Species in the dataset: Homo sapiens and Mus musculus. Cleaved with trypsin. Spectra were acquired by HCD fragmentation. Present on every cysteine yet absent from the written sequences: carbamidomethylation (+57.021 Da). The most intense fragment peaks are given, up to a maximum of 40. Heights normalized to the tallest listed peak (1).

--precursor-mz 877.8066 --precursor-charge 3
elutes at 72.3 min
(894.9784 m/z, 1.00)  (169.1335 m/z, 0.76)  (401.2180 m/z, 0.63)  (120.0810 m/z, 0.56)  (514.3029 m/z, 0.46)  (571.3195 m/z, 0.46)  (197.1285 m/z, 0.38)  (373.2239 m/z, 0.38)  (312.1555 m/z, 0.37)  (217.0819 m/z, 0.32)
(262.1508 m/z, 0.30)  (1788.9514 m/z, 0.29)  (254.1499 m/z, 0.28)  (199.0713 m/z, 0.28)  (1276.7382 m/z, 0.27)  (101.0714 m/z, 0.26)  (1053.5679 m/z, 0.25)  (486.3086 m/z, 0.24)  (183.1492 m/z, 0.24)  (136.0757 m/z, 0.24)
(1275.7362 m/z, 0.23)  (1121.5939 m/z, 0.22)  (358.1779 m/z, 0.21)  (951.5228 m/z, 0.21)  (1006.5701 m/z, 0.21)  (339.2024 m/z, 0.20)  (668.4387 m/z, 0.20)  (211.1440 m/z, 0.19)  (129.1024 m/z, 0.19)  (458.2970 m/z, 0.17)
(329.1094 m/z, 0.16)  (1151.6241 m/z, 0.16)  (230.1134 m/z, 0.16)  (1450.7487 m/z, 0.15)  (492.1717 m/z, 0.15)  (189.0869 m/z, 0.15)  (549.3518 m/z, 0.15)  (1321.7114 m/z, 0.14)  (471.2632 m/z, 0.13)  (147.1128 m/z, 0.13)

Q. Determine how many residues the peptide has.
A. Length: 23 residues.

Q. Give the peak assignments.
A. 147.1128 = y1 +K, 549.3518 = y4 +VFR, 1006.5701 = y8, 1121.5939 = y9 +D, 1321.7114 = y11 +TV, 1450.7487 = y12 +E, 1788.9514 = y15 +PIQ, 894.9784 = y15^2+, 951.5228 = y16^2+ +I, 1053.5679 = y18^2+ +GF, 1151.6241 = y20^2+ +PV, 217.0819 = b2 +DT, 129.1024 = y1-18, 199.0713 = b2-18, 312.1555 = b3-18, 189.0869 = a2, 254.1499 = int(PVG), 339.2024 = int(PIQ), 401.2180 = int(PVGF), 514.3029 = int(PVGFI), 101.0714 = Imm-Q, 120.0810 = Imm-F

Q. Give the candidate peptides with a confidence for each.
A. DTLPVGFIPIQETVDTQEVVFRK
Probability: 0.99
Runners-up: none found

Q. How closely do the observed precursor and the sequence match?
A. The error is +0.9 ppm relative to the theoretical m/z of 877.8058.

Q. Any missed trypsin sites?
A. It contains 1, located after R22.